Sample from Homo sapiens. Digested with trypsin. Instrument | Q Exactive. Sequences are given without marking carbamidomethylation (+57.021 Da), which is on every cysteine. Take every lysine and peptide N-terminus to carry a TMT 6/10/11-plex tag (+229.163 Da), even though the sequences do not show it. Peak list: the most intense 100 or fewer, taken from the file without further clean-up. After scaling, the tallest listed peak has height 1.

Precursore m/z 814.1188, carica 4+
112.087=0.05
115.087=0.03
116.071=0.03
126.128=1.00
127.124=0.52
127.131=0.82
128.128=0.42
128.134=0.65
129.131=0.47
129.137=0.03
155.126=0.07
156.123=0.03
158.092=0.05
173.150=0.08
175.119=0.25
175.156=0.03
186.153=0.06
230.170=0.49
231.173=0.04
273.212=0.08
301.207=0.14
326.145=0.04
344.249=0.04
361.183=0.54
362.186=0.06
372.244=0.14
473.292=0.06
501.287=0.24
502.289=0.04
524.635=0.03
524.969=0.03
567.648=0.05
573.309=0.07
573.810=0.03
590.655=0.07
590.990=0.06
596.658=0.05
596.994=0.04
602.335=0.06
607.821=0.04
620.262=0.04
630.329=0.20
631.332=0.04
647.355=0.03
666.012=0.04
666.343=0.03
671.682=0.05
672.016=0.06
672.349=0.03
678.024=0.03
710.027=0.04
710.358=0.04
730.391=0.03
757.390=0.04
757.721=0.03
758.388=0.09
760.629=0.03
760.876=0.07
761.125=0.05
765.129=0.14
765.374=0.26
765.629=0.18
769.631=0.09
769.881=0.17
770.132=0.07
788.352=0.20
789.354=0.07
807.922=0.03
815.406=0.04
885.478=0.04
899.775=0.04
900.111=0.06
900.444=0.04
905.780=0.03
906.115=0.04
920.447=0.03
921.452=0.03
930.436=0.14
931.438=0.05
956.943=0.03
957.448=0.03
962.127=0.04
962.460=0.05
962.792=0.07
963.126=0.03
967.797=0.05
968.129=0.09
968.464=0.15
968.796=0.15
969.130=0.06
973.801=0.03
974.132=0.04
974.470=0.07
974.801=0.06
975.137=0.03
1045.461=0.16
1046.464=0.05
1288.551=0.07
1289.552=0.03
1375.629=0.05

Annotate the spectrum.
| m/z | ion |
|---|---|
| 175.12 | y1 |
| 361.18 | y3 |
| 620.26 | y6 |
| 788.35 | y8 |
| 573.31 | y9²⁺ |
| 301.21 | b1 |
| 372.24 | b2 |
| 501.29 | b3 |
| 630.33 | b4 |
| 758.39 | b5 |
| 930.44 | b7 |
| 1045.46 | b8 |
| 1288.55 | b10 |
| 158.09 | y1-NH3 |
| 607.82 | y10-H3PO4²⁺ |
| 273.21 | a1 |
| 344.25 | a2 |
| 473.29 | a3 |
| 602.34 | a4 |
| 730.39 | a5 |
| 112.09 | Imm-R-NH3 |
| 230.17 | cleaved tag |
| 126.13 | reporter ion |
| 127.12 | reporter ion |
| 127.13 | reporter ion |
| 128.13 | reporter ion |
| 128.13 | reporter ion |
| 129.13 | reporter ion |
| 129.14 | reporter ion |
| 231.17 | cleaved tag 13C |
| 362.19 | y3 13C |
| 502.29 | b3 13C |
| 573.81 | y9²⁺ 13C |
| 631.33 | b4 13C |
| 789.35 | y8 13C |
| 931.44 | b7 13C |
| 1046.46 | b8 13C |
| 1289.55 | b10 13C |

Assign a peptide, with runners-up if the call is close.
AAEEQGDDQDS[Phospho]EKS[Phospho]KPAGSDGER (prob. 99%)

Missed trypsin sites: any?
Missed cleavage count: 1; located after K13.

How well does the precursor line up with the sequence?
A theoretical m/z of 814.1180 puts the error at +1.0 ppm.

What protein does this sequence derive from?
Heterogeneous nuclear ribonucleoprotein U-like protein 2 (HNRNPUL2, Q1KMD3), residues 175 to 197.

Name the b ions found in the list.
b1, b2, b3, b4, b5, b7, b8 and b10.